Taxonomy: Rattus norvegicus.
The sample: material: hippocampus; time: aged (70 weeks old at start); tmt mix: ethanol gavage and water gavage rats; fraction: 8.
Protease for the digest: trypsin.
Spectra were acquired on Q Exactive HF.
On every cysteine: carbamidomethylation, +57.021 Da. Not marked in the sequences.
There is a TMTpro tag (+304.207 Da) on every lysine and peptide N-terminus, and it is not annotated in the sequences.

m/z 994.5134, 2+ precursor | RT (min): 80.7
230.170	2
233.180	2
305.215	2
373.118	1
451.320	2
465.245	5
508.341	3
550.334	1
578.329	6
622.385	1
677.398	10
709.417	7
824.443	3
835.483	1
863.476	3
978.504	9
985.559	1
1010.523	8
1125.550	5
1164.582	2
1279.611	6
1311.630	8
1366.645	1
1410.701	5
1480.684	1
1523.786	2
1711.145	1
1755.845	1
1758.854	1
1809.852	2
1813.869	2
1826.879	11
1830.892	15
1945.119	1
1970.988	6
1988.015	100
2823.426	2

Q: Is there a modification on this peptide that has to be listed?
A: No, none to report.

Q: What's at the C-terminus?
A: K = lysine.

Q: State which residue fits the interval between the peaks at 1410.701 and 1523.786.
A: The match is leucine or isoleucine (L/I): gap 113.085, residue mass 113.084.

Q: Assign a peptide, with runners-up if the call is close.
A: CIVWDWDSNGK, probability 0.99

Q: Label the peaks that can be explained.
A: cleaved tag 305.215, y1 451.320, b1 465.245, y2 508.341, a2 550.334, b2 578.329, y3 622.385, b3 677.398, y4 709.417, y5 824.443, a4 835.483, b4 863.476, b5 978.504, y6 1010.523, y7 1125.550, b6 1164.582, b7 1279.611, y8 1311.630, b8 1366.645, y9 1410.701, b9 1480.684, y10 1523.786, prec 1988.015

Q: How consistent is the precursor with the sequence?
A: Using the theoretical m/z of 994.5132, one obtains an error of +0.2 ppm.

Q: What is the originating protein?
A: Copine 4 (Cpne4, A0ABK0LVU1), residues 246 to 256.

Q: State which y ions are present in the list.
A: y1, y2, y3, y4, y5, y6, y7, y8, y9 and y10.